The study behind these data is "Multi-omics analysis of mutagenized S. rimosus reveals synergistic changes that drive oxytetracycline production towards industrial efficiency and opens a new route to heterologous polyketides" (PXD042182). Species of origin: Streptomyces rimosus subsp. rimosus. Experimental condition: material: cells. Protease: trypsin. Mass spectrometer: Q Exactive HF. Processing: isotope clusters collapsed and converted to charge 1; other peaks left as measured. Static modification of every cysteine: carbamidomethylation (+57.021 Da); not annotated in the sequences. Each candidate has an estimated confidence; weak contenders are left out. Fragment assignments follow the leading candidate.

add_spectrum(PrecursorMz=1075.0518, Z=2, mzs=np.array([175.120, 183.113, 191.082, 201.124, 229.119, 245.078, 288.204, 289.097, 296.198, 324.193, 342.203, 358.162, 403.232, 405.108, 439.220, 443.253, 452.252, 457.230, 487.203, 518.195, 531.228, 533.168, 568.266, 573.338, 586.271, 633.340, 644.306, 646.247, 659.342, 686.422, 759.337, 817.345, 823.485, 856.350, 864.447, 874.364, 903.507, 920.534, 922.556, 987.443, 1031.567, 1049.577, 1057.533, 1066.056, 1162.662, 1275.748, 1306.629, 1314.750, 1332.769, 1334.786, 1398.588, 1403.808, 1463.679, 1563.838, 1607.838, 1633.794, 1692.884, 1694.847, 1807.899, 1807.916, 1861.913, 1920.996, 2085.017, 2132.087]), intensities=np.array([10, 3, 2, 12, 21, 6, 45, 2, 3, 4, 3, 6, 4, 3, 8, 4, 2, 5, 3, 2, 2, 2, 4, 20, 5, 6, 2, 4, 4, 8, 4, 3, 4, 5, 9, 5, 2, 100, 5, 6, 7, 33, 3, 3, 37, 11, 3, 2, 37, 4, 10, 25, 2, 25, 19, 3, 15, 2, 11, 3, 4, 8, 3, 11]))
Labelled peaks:
y1 +R	175.12
y2 +L	288.20
y3 +D	403.23
y5 +GL	573.34
y6 +L	686.42
y7 +H	823.49
y8 +P	920.53
y9 +E	1049.58
y10 +L	1162.66
y11 +L	1275.75
y12 +G	1332.77
y13 +A	1403.81
y14 +C	1563.84
y15 +E	1692.88
y16 +D	1807.90
y17 +L	1921.00
b2 +EV	229.12
b3 +L	342.20
b4 +D	457.23
b5 +E	586.27
b7 +CA	817.35
b8 +G	874.36
b9 +L	987.44
b13	1463.68
b15 +LG	1633.79
b17 +LD	1861.91
y8-NH3	903.51
y9-H2O	1031.57
y12-H2O	1314.75
b3-H2O	324.19
b4-H2O	439.22
b5-H2O	568.27
b8-H2O	856.35
a2	201.12
precursor-H2O²⁺	1066.06
internal-DE	245.08
internal-CAG	289.10
internal-LDE	358.16
internal-DEC	405.11
internal-LDEC	518.20
internal-PHLGLD	633.34
Candidates, best first: {"EVLDECAGLLEPHLGLDLR": 0.99}
Mods: only the fixed ones
Bonds covered: 17 of 18
Source protein: Phthiocerol/phenolphthiocerol synthesis polyketide synthase type I PpsE (ppsE3, A0ABY3ZBR3)
Protein's organism: Streptomyces rimosus
Observed mass: 2148.089 Da